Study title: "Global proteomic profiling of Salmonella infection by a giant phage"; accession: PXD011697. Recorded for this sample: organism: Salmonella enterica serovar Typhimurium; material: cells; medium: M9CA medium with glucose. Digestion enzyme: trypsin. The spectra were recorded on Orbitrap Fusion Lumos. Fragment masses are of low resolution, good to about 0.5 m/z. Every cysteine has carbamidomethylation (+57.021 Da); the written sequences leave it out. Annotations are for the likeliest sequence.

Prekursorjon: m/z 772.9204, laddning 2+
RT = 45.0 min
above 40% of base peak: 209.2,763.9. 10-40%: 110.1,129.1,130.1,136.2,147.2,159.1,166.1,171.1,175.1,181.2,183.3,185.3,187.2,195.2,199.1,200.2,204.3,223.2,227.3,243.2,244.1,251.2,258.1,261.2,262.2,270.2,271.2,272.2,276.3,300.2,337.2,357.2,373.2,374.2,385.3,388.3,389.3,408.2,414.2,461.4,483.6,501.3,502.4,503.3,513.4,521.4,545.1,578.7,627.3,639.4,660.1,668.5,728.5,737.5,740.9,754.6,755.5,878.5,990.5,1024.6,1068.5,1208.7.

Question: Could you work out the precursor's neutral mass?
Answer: A neutral mass of 1543.826 Da follows from (m/z − 1.00728) × 2.

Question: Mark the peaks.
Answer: 147.2 is y1+, 276.3 is y2+, 389.3 is y3+, 502.4 is y4+, 639.4 is y5+, 1024.6 is y8+, 1208.7 is y10+, 737.5 is y12++, 209.2 is b2+, 337.2 is b3+, 408.2 is b4+, 521.4 is b5+, 668.5 is b6+, 129.1 is y1-H2O+, 181.2 is a2+, 878.5 is a8+, 763.9 is prec-H2O++, 110.1 is imm H

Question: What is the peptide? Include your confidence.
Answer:
1) AHQALFTHHLLEK, 0.99

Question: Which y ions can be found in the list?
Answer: y1, y2, y3, y4, y5, y8, y10 and y12.

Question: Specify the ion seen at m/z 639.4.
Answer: m/z 639.4 corresponds to y5+, i.e. the last 5 residues (HLLEK), charge 1+.

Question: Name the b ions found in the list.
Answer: b2, b3, b4, b5 and b6.

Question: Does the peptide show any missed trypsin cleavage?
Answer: None were missed.